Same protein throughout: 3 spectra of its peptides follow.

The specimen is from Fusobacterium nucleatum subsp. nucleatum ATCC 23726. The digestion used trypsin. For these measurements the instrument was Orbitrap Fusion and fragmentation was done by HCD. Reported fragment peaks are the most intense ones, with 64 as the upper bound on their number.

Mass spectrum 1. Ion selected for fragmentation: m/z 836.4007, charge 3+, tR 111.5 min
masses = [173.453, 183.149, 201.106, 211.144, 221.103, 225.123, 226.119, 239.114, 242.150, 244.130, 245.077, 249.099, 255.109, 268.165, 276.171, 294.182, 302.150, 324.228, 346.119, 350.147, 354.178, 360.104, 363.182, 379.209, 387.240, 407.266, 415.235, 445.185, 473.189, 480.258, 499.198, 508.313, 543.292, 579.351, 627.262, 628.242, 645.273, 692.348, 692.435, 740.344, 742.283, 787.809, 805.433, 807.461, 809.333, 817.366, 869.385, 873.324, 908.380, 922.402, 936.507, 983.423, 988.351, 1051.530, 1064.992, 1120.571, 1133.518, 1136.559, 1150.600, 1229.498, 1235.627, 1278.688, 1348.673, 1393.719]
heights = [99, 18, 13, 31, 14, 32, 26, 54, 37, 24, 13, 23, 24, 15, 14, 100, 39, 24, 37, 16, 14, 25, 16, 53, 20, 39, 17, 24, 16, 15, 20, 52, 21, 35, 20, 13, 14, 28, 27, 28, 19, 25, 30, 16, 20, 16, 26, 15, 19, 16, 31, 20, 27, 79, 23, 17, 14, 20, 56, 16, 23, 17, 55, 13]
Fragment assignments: y2 +FK = 294.182, y3 +L = 407.266, y4 +T = 508.313, y5 +A = 579.351, y6 +I = 692.435, y7 +D = 807.461, y8 +E = 936.507, y9 +D = 1051.530, y10 +V = 1150.600, y11 +K = 1278.688, y12 +D = 1393.719, y18^2 = 1064.992, y19^2 +H = 1133.518, b2 +IQ = 242.150, b3 +H = 379.209, b4 +T = 480.258, b6 +ME = 740.344, b7 +E = 869.385, b8 +N = 983.423, b10 +MD = 1229.498, b15^2 = 908.380, y2-H2O = 276.171, b2-NH3 = 225.123, internal HT-H2O = 221.103, internal HT = 239.114, internal DK = 244.130, internal DE = 245.077, internal DED = 360.104, internal DEDI = 473.189, internal HTME = 499.198
Potential peptides:
* IQHTMEENMDKVDEDIATLFK - 0.99
Another precursor seems to contribute: ANC(+57.02)VAPGFIQTPMTDVLSEDTIK/3 at m/z 836.41, with b3 = 346.119, b4 = 445.185, y6 = 692.348, y7 = 805.433, b8 = 817.366, y10 = 1120.571, y12 = 1348.673

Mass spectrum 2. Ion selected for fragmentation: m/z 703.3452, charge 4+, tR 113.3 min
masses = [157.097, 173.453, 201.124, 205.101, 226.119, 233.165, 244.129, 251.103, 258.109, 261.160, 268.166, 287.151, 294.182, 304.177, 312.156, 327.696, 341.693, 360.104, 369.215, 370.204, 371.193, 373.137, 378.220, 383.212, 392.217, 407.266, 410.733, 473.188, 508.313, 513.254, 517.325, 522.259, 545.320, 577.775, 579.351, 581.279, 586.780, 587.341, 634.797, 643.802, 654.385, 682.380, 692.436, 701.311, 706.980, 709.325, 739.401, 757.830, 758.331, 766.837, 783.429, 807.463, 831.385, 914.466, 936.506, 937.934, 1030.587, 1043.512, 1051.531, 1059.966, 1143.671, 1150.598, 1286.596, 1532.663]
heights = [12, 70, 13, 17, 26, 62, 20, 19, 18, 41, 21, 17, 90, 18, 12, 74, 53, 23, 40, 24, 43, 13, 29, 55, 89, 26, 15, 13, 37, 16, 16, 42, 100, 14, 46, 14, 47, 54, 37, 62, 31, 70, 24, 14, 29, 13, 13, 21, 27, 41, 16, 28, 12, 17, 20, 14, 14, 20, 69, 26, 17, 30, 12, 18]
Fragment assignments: y2 +FK = 294.182, y3 +L = 407.266, y4 +T = 508.313, y5 +A = 579.351, y6 +I = 692.436, y7 +D = 807.463, y8 +E = 936.506, y9 +D = 1051.531, y10 +V = 1150.598, b2 +FR = 304.177, b4 +IQ = 545.320, b5 +H = 682.380, b5^2 = 341.693, b6 +T = 783.429, b6^2 = 392.217, b7 +M = 914.466, b8 +E = 1043.512, b8^2 = 522.259, b9^2 +E = 586.780, b10 +N = 1286.596, b10^2 = 643.802, b11^2 +M = 709.325, b12 +D = 1532.663, b12^2 = 766.837, b15^2 +KVD = 937.934, b17^2 +ED = 1059.966, b17^3 = 706.980, b2-NH3 = 287.151, b6-H2O^2 = 383.212, b8-H2O^2 = 513.254, b9-H2O^2 = 577.775, b10-H2O^2 = 634.797, b12-H2O^2 = 757.830, a4 = 517.325, a5 = 654.385, internal LF-CO = 233.165, internal DK = 244.129, internal LF = 261.160, internal DED = 360.104, internal EEN = 373.137, internal DEDI = 473.188, b12-H2O^2 iso1 = 758.331
Potential peptides:
* FRIQHTMEENMDKVDEDIATLFK - 0.99

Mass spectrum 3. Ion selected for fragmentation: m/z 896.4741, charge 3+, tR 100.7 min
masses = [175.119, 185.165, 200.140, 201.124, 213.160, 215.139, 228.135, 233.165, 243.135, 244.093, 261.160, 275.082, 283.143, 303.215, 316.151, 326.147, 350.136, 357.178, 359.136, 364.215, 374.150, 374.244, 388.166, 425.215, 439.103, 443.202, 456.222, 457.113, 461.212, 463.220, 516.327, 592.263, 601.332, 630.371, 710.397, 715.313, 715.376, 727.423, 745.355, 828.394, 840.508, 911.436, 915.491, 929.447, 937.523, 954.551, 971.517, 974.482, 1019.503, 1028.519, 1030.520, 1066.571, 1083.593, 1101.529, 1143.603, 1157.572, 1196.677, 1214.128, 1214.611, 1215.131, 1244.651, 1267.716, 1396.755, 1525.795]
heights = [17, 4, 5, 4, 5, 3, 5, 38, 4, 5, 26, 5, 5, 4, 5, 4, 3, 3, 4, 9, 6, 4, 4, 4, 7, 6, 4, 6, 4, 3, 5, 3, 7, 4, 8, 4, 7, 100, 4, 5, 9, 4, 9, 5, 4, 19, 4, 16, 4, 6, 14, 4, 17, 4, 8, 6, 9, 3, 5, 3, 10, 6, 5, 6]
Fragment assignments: y1 +R = 175.119, y2 +K = 303.215, y4 +NV = 516.327, y5 +N = 630.371, y6 +P = 727.423, y6^2 = 364.215, y7 +I = 840.508, y8 +N = 954.551, y9 +E = 1083.593, y10 +L = 1196.677, y11 +A = 1267.716, y12 +E = 1396.755, y13 +E = 1525.795, y20^2 = 1214.128, b2 +FL = 261.160, b3 +L = 374.244, y6-NH3 = 710.397, y8-NH3 = 937.523, y9-NH3 = 1066.571, a2 = 233.165, internal LN-CO = 200.140, internal LE-CO = 215.139, internal LN = 228.135, internal LE = 243.135, internal EN = 244.093, internal NC(+57.02) = 275.082, internal PNN = 326.147, internal LEN = 357.178, internal NC(+57.02)V = 374.150, internal LNC(+57.02) = 388.166, internal PNNV = 425.215
Potential peptides:
* FLLNC(+57.02)VWTKEEALENIPNNVKR - 0.99
Another precursor seems to contribute: ISDFIEIPSINTEADK/2 at m/z 896.45, with b2 = 201.124, b3 = 316.151, b4 = 463.220, b8 = 915.491, y9 = 974.482

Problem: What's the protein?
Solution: Pyruvate synthase (nifJ, D5RD18).

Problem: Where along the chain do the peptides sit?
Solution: FLLNCVWTKEEALENIPNNVKR (509-530), FRIQHTMEENMDKVDEDIATLFK (898-920), IQHTMEENMDKVDEDIATLFK (900-920).

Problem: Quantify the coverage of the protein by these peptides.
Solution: They cover 45 of 1188 residues (4%).